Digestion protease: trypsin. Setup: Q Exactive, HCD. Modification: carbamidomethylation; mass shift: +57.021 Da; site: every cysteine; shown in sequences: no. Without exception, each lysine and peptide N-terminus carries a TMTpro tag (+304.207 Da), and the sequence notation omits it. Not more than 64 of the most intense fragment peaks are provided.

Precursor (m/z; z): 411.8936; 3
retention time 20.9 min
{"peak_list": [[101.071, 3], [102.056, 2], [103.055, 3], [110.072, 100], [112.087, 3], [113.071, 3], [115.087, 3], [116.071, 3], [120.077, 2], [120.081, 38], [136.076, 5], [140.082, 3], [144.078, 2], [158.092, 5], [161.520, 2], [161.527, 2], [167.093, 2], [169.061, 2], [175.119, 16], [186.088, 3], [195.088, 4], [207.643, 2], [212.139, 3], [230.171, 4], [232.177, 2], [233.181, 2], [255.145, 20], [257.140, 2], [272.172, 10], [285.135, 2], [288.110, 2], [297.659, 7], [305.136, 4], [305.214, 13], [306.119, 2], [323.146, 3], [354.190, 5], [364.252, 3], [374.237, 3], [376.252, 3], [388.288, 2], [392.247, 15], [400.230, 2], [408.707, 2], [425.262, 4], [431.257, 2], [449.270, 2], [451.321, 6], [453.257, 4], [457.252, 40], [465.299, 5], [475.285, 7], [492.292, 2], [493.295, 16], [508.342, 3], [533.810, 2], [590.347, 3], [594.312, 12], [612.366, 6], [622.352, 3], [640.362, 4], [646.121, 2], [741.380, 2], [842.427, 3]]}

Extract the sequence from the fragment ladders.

The precursor's neutral mass is 1232.659 Da, given m/z 411.8936 and charge 3+.

With water plus a proton (19.018) as the starting point, the y ladder from the C-terminus reads:
y1 175.119: +156.101 = R
y2 272.172: +97.053 = P
y3 400.230: +128.058 = Q
y4 457.252: +57.022 = G
y5 594.312: +137.060 = H
y6 741.380: +147.068 = F
y7 842.427: +101.047 = T
Remaining mass between the last y ion and MH+: 391.24 = S with the terminal +304.21

b series, N-terminal residue first, counted from a proton (1.007):
b1 392.247: +391.240 = S with the terminal +304.21
b2 493.295: +101.048 = T
b3 640.362: +147.067 = F

Record: peptide STFHGQPR, matched; mass 1232.659 Da, calculated.

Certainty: secure
Fragment ions:
| m/z | ion |
|---|---|
| 101.07 | imm Q |
| 110.07 | imm H |
| 112.09 | imm R-NH3 |
| 120.08 | imm F |
| 158.09 | y_1-NH3+ |
| 167.09 | internal HG-CO |
| 175.12 | y_1+ |
| 186.09 | internal GQ |
| 195.09 | internal HG |
| 255.15 | y_2-NH3+ |
| 257.14 | internal FH-CO |
| 272.17 | y_2+ |
| 285.14 | internal FH |
| 297.66 | y_5++ |
| 305.21 | tag ion |
| 323.15 | internal HGQ |
| 364.25 | a_1+ |
| 392.25 | b_1+ |
| 400.23 | y_3+ |
| 457.25 | y_4+ |
| 465.30 | a_2+ |
| 475.29 | b_2-H2O+ |
| 493.30 | b_2+ |
| 594.31 | y_5+ |
| 612.37 | a_3+ |
| 622.35 | b_3-H2O+ |
| 640.36 | b_3+ |
| 741.38 | y_6+ |
| 842.43 | y_7+ |